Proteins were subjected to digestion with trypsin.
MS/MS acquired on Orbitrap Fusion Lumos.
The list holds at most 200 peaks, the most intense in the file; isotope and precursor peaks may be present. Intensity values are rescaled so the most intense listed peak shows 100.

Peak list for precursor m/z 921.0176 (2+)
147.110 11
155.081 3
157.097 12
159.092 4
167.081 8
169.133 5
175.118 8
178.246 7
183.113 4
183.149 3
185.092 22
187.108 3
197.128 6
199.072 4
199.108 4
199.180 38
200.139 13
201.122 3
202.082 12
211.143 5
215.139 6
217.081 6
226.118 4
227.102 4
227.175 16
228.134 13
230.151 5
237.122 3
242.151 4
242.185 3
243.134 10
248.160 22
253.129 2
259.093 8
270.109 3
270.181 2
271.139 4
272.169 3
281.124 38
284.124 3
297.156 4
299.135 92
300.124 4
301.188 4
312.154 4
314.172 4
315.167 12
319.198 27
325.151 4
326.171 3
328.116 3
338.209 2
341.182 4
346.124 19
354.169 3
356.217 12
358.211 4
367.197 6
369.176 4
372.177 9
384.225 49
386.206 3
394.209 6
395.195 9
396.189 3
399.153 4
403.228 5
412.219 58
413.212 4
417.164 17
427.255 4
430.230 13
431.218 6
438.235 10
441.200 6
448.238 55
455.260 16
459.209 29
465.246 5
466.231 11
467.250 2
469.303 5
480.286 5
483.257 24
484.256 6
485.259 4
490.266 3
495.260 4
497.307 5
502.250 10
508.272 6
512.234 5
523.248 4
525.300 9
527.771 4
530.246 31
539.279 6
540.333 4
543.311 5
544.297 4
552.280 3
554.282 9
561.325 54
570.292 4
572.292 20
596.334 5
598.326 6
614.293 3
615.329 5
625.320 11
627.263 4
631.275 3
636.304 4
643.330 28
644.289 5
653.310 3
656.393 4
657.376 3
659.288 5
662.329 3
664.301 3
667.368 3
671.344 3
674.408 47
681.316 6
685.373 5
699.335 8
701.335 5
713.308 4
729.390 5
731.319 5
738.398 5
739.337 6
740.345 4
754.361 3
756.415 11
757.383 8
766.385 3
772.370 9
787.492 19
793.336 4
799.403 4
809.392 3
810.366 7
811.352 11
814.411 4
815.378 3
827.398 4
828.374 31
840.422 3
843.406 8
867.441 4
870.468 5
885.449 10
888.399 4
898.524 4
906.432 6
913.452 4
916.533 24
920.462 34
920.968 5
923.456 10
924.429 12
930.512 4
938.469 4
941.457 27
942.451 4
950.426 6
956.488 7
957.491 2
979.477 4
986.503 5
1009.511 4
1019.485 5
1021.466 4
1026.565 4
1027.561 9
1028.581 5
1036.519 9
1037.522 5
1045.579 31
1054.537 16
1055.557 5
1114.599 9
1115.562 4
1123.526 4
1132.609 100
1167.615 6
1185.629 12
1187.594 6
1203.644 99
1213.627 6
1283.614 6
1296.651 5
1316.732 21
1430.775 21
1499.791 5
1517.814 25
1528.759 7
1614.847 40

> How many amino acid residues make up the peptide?
The peptide has 17 residues.

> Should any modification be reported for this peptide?
No modification to report.

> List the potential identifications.
ILPSNLASEEIIIEATK
Confidence: very strong, 99%

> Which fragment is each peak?
ion	m/z
y10	1132.609
y11	1203.644
int PSN	299.135
int LPSN	412.219
y4	448.238
y5	561.325
y6	674.408
y15	1614.847
a2	199.180
int PSN-H2O	281.124
y9	1045.579
int SEEI	459.209
y3	319.198
y14	1517.814
y8	916.533
int PSNLA	483.257
int PS	185.092
y2	248.160
y13	1430.775
y12	1316.732
int SEE	346.124
y7	787.492
int ASEE	417.164
b2	227.175
b10	1054.537
y4-H2O	430.230
int NL	228.134
int NL-CO	200.139
y11-H2O	1185.629
int SNL	315.167
int PS-CO	157.097
int EII	356.217
int SN	202.082
int EI	243.134
y9-H2O	1027.561
int EEI	372.177
y10-H2O	1114.599
b10-H2O	1036.519
b5	525.300
int PS-H2O	167.081
int EE	259.093
y4-NH3	431.218
b11	1167.615
int PSNLA iso1	484.256
int EI-CO	215.139
b5-NH3	508.272
int SE	217.081
y2-H2O	230.151
a5	497.307
int EIII	469.303
b10-H2O iso1	1037.522
y5-H2O	543.311
y14-H2O	1499.791
int LP	211.143
y3-H2O	301.188
y5-NH3	544.297
int SNL-H2O	297.156
y8-H2O	898.524
int IIEA	427.255
int EEII	485.259
int IEA	314.172
y6-H2O	656.393
int SE-H2O	199.072
int EEI-H2O	354.169
int SNLA	386.206
int LP-CO	183.149
int SEE-H2O	328.116
y6-NH3	657.376
int EII-H2O	338.209

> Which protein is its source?
Cilia- and flagella-associated protein 91 (g.29663, A0A1B6FAT7, Cuerna arida), residues 750 to 766 (shared; other genes: 1).

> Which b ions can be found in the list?
b2, b5, b10 and b11.

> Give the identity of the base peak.
The ion y10 accounts for m/z 1132.609: the last 10 residues (SEEIIIEATK), charge 1+.